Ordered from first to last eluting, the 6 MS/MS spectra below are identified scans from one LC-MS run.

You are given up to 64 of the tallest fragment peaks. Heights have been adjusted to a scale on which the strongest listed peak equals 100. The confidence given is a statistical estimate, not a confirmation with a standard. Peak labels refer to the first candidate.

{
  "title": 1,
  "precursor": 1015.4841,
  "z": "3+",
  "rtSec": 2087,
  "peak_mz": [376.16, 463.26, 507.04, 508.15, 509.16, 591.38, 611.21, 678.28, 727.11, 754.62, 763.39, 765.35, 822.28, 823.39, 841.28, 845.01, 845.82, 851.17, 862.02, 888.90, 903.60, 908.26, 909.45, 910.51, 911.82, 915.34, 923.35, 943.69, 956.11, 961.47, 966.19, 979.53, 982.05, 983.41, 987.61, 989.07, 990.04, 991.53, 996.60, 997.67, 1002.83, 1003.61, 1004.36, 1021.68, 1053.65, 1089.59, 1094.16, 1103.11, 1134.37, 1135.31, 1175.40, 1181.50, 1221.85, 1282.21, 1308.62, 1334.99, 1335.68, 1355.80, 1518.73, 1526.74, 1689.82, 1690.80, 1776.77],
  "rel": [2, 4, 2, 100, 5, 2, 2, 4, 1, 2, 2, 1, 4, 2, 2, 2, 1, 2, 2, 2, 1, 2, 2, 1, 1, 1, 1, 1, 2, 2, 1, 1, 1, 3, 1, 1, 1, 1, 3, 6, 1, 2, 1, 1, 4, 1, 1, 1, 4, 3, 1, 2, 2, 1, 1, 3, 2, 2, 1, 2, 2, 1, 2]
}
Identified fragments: {"y2 +SK[TMT6plex]": 463.26, "y3 +Q": 591.38, "y6 +GSS": 822.28, "y7 +S": 909.45, "y9 +GS": 1053.65, "b9": 1134.37, "b13": 1526.74, "b14 +Y": 1689.82, "b15^2+ +S": 888.90, "b25^2+": 1334.99, "y6 isotope": 823.39, "y7 isotope": 910.51, "b9 isotope": 1135.31, "b14 isotope": 1690.80}
Match: [TMT6plex]-SEGSSSSK[Acetyl]LSSSMYSSQGSSGSSQSK[TMT6plex]
How sure: very strong, 99%
PTMs: a TMT 6/10/11-plex tag on the N-terminus, acetylation on K8 and a TMT 6/10/11-plex tag on K26
Source protein: Mediator of RNA polymerase II transcription subunit 1 (MED1, Q15648)
Organism: Homo sapiens
Observed mass: 3043.430 Da
Residues the ladder does not order: S1-L9, S10-M13, S16-Q17, G18-S19, G21-S23

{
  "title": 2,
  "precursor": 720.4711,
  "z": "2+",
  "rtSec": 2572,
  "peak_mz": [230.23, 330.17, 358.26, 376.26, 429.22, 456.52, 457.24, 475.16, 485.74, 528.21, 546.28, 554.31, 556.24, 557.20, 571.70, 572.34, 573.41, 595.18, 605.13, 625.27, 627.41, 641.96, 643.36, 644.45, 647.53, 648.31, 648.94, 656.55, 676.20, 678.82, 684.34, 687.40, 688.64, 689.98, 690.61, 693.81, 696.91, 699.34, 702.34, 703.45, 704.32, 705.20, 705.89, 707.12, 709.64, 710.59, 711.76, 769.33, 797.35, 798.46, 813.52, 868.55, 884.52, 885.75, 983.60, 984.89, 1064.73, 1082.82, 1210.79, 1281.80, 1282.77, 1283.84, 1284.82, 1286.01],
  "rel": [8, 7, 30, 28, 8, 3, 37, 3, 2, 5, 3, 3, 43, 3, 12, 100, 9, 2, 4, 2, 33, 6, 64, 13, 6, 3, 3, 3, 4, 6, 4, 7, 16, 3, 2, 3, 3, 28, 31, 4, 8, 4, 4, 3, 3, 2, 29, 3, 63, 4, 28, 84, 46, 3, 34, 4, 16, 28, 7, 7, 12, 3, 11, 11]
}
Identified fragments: {"y1 +K[TMT6plex]": 376.26, "y3 +PV": 572.34, "y4 +A": 643.36, "y5 +K[Acetyl]": 813.52, "y6 +A": 884.52, "y7 +V": 983.60, "y8 +V": 1082.82, "b2 +[TMT6plex]-QV": 457.24, "b3 +V": 556.24, "b4 +A": 627.41, "b5 +K[Acetyl]": 797.35, "b6 +A": 868.55, "b8 +PV": 1064.73, "y3-H2O": 554.31, "a1": 330.17, "a2": 429.22, "b1 or y1-H2O": 358.26, "parent-H2O^2+": 711.76, "b3 isotope": 557.20, "y3 isotope": 573.41, "y4 isotope": 644.45, "b5 isotope": 798.46}
Match: [TMT6plex]-QVVAK[Acetyl]APVK[TMT6plex]
How sure: very strong, 99%
PTMs: a TMT 6/10/11-plex tag on the N-terminus, acetylation on K5 and a TMT 6/10/11-plex tag on K9
Source protein: Nucleolar and coiled-body phosphoprotein 1 (NOLC1, Q14978)
Organism: Homo sapiens
Observed mass: 1438.928 Da
Residues the ladder does not order: P7-V8

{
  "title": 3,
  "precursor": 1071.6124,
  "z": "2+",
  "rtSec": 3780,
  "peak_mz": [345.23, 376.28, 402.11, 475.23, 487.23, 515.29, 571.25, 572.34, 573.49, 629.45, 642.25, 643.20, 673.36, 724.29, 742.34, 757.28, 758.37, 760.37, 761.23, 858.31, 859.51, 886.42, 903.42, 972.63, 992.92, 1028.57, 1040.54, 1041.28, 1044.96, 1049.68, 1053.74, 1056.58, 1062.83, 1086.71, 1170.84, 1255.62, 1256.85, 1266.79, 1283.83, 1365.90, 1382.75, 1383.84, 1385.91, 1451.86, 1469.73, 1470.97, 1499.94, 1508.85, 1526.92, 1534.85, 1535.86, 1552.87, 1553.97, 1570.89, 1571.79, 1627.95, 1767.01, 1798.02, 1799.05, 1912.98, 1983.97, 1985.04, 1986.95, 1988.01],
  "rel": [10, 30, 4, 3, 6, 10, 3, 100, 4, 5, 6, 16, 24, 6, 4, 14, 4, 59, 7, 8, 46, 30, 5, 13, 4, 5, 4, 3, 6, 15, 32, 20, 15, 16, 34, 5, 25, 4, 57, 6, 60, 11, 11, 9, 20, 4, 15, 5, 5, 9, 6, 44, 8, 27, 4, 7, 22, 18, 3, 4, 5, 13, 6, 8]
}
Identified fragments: {"y1 +K[TMT6plex]": 376.28, "y2 +V": 475.23, "y3 +P": 572.34, "y4 +T": 673.36, "y5 +S": 760.37, "y6 +V": 859.51, "y7 +I": 972.63, "y8 +N": 1086.71, "y9 +K[Acetyl]": 1256.85, "y10 +E": 1385.91, "y11 +N": 1499.94, "y12 +Q": 1627.95, "y14 +GL": 1798.02, "b1 +[TMT6plex]-D": 345.23, "b2 +G": 402.11, "b3 +L": 515.29, "b4 +Q": 643.20, "b5 +N": 757.28, "b6 +E": 886.42, "b7 +K[Acetyl]": 1056.58, "b8 +N": 1170.84, "b9 +I": 1283.83, "b10 +V": 1382.75, "b11 +S": 1469.73, "b12 +T": 1570.89, "b14 +PV": 1767.01, "y5-H2O": 742.34, "b9-NH3": 1266.79, "b10-NH3": 1365.90, "b11-H2O": 1451.86, "b12-H2O": 1552.87, "a3": 487.23, "a6": 858.31, "a7": 1028.57, "a9": 1255.62, "parent-H2O^2+": 1062.83, "y3 isotope": 573.49, "b5 isotope": 758.37, "y5 isotope": 761.23, "b10 isotope": 1383.84, "b12-H2O isotope": 1553.97, "b12 isotope": 1571.79, "y14 isotope": 1799.05}
Match: [TMT6plex]-DGLQNEK[Acetyl]NIVSTPVK[TMT6plex]
How sure: very strong, 99%
PTMs: a TMT 6/10/11-plex tag on the N-terminus, acetylation on K7 and a TMT 6/10/11-plex tag on K15
Source protein: Hydroxymethylglutaryl-CoA lyase, mitochondrial (HMGCL, P35914)
Organism: Homo sapiens
Observed mass: 2141.210 Da
Residues the ladder does not order: none

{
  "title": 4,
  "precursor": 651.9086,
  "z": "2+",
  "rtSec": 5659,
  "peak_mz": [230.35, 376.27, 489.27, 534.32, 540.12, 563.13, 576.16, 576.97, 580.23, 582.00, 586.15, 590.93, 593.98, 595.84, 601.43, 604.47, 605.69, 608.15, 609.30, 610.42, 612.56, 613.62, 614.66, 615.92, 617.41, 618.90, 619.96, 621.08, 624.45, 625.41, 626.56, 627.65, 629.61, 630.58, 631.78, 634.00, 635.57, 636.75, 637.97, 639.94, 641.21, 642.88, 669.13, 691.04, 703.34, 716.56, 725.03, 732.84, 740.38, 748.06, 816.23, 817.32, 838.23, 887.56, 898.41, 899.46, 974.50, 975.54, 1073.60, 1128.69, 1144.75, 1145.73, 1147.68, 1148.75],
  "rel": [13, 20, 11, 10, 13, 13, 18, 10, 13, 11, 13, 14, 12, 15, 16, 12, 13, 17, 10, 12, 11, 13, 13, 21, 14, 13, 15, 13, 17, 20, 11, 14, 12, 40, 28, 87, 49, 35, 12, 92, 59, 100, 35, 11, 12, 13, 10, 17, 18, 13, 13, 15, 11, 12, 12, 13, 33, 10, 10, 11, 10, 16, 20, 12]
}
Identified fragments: {"y4": 563.13, "y5 +A": 634.00, "y9": 974.50, "b5": 669.13, "b6 +A": 740.38, "b7 +F": 887.56, "b9 +AK[Acetyl]": 1128.69, "parent-H2O^2+": 642.88, "y9 isotope": 975.54}
Match: [TMT6plex]-VGGLLAFAK[Acetyl]R
How sure: very strong, 98%
PTMs: a TMT 6/10/11-plex tag on the N-terminus and acetylation on K9
Source protein: DNA polymerase delta catalytic subunit (POLD1, P28340)
Organism: Homo sapiens
Observed mass: 1301.803 Da
Residues the ladder does not order: G2-L5, A8-K9

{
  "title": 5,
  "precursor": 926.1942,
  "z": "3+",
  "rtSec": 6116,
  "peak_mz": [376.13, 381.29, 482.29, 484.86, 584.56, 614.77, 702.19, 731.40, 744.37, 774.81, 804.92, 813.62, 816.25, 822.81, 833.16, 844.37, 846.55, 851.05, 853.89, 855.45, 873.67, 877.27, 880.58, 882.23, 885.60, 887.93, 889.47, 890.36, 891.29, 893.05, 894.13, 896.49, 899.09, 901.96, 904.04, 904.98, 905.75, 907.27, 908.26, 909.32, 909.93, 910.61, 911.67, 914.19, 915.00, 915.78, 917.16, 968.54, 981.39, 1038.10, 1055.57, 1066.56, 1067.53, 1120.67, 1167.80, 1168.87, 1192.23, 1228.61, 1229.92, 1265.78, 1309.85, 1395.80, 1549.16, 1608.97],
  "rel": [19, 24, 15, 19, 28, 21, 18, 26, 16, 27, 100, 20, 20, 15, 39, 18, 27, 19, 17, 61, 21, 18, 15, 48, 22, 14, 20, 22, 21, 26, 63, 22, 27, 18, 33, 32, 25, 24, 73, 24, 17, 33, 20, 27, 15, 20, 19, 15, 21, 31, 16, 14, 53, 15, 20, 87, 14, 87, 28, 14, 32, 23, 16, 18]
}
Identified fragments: {"y1 +K[TMT6plex]": 376.13, "y8": 1228.61, "y8^2+": 614.77, "y11 +PLK[Acetyl]": 1608.97, "y11^2+": 804.92, "b7": 968.54, "b8 +V": 1067.53, "b9 +T": 1168.87, "b10 +P": 1265.78, "b12^2+ +LK[Acetyl]": 774.81, "b17^2+": 1038.10, "y12-H2O^2+": 846.55, "b19-H2O^2+": 1192.23, "b6 or y12^2+": 855.45}
Match: [TMT6plex]-ANLQQAIVTPLK[Acetyl]PVDNTYYK[TMT6plex]
How sure: strong, 90%
PTMs: a TMT 6/10/11-plex tag on the N-terminus, acetylation on K12 and a TMT 6/10/11-plex tag on K20
Source protein: Targeting protein for Xklp2 (TPX2, Q9ULW0)
Organism: Homo sapiens
Observed mass: 2775.561 Da
Residues the ladder does not order: A1-I7, L11-K12, P13-T17

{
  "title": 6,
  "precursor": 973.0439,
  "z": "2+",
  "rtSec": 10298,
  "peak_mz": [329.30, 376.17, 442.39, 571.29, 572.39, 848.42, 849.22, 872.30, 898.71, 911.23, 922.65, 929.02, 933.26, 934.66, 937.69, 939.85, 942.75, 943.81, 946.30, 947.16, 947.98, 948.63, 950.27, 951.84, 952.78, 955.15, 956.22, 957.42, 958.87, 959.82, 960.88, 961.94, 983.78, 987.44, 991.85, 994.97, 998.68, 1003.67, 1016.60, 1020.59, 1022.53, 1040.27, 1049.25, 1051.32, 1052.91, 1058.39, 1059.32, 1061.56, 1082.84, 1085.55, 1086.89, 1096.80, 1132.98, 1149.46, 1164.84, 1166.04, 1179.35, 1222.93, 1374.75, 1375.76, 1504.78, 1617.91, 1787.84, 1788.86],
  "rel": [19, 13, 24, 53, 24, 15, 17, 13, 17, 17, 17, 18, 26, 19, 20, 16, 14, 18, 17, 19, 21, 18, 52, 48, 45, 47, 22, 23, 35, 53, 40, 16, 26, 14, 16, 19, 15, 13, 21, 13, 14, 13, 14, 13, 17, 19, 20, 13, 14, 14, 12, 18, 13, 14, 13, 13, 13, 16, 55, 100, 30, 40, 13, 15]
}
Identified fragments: {"y11": 1374.75, "b1 +[TMT6plex]-V": 329.30, "b2 +I": 442.39, "b3 +E": 571.29, "b3 isotope": 572.39}
Match: [TMT6plex]-VIEPQYFGLAYLFR
How sure: strong, 90%
PTMs: a TMT 6/10/11-plex tag on the N-terminus
Source protein: Leucine-rich PPR motif-containing protein, mitochondrial (LRPPRC, P42704)
Organism: Homo sapiens
Observed mass: 1944.073 Da
Residues the ladder does not order: P4-R14

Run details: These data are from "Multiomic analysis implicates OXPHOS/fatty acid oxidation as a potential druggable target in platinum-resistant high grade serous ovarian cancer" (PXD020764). The sample was sourced from Homo sapiens. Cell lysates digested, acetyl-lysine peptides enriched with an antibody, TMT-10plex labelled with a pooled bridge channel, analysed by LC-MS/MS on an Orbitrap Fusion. Proteins were subjected to digestion with trypsin. The mass spectrometer used was Orbitrap Fusion, with CID as the fragmentation method. Fragments were measured at unit resolution, so match them within 0.5 m/z.